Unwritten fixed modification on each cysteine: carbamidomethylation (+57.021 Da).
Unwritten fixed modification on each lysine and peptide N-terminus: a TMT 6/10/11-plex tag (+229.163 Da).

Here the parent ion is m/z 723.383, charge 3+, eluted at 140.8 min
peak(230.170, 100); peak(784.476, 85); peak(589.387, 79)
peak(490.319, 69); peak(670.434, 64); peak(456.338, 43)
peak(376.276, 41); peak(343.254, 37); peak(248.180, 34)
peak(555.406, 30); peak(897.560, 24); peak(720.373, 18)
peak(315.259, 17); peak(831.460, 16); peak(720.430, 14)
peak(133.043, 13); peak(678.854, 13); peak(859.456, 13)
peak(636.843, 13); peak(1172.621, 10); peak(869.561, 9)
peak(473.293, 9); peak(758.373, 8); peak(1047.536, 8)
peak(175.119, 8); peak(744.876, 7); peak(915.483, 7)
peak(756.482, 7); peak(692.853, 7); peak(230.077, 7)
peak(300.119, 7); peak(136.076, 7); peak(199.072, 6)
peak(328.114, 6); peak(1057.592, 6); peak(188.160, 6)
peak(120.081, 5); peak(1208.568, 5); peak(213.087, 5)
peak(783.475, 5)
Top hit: ILVDNLCDM[Oxidation]EMVNK (prob. 90%)
Modified residues: oxidation on M9
Molecular formula: C86[13C]8H160N20[15N]2O29S3
Calculated mass: 2167.1093 Da
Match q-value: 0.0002
Source protein: Protein phosphatase 1 regulatory subunit 12A (PPP1R12A, O14974)
Species: Homo sapiens
Observed mass: 2167.127 Da
Explained peaks:
  230.170 tag ion
  784.476 b5
  589.387 y3
  490.319 y2
  670.434 b4
  456.338 b2
  376.276 y1
  343.254 b1
  555.406 b3
  897.560 b6
  315.259 a1
  831.460 y5-H2O
  720.430 y4
  133.043 imm C(cam)
  1172.621 b8
  869.561 a6
  473.293 y2-NH3
  1047.536 y7-CH4SO
  756.482 a5
  230.077 int(DN)
  1057.592 b7

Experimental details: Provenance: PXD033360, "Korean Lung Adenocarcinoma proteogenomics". Taxon: Homo sapiens. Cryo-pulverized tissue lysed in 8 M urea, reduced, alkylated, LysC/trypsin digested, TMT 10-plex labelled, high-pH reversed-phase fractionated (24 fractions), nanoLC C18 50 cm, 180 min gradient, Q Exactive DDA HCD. Recorded for this sample: material: lung tissue; clinical group: never-smoker lung adenocarcinoma without EGFR or ALK alteration; extract: tryptic peptides, high-pH reversed-phase fraction, global proteome; fraction: 4. Proteolysis was carried out with trypsin. The peptide ions were fragmented by HCD; the mass spectrometer was Q Exactive.